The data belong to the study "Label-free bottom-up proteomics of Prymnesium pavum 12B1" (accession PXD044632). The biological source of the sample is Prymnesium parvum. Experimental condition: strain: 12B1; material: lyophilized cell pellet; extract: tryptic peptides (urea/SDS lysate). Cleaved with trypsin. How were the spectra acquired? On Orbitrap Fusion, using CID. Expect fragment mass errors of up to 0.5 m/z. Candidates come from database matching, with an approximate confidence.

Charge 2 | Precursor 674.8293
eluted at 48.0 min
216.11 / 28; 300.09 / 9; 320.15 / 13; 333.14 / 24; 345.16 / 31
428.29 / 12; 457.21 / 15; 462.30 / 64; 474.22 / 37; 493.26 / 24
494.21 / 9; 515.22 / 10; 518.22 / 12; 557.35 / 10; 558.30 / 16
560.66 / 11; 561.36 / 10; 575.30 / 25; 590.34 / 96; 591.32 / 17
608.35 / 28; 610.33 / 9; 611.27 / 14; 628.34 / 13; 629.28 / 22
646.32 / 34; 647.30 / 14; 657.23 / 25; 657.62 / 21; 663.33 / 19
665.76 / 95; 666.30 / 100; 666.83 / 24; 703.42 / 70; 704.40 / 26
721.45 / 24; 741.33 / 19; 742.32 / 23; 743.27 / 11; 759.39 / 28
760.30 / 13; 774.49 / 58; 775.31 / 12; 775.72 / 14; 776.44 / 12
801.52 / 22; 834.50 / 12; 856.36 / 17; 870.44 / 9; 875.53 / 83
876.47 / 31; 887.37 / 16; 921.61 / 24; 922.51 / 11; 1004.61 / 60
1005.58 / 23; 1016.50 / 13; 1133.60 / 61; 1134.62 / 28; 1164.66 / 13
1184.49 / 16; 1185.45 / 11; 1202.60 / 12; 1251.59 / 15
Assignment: TNEETALQESVK
P(correct): 99%
Modified residues: none
Chemical formula: C55H93N15O24
Calculated mass: 1347.6518 Da
Precursor mass error: -5.7 ppm
Share of listed intensity explained: 70%
Organism: Prymnesium parvum
Measured neutral mass: 1347.644 Da
Order not shown by the fragments: T1-N2, S10-V11
Peak annotations:
666.30	precursor-H2O(2+)
590.34	y5
875.53	y8
703.42	y6
462.30	y4
1133.60	y10
1004.61	y9
774.49	y7
474.22	b4
646.32	b6
876.47	y8 isotope
345.16	b3
759.39	b7
216.11	b2
1134.62	y10 isotope
704.40	y6 isotope
575.30	b5
333.14	y3
742.32	b7-NH3
1005.58	y9 isotope
629.28	b6-NH3
741.33	b7-H2O
591.32	y5 isotope
887.37	b8
558.30	b5-NH3 or y10-H2O(2+)
1184.49	b11-H2O
457.21	b4-NH3
647.30	b6 isotope
760.30	b7 isotope
628.34	b6-H2O
1016.50	b9
1202.60	b11
775.31	y7 isotope
743.27	b7-NH3 isotope
1185.45	b11-H2O isotope
557.35	b5-H2O
870.44	b8-NH3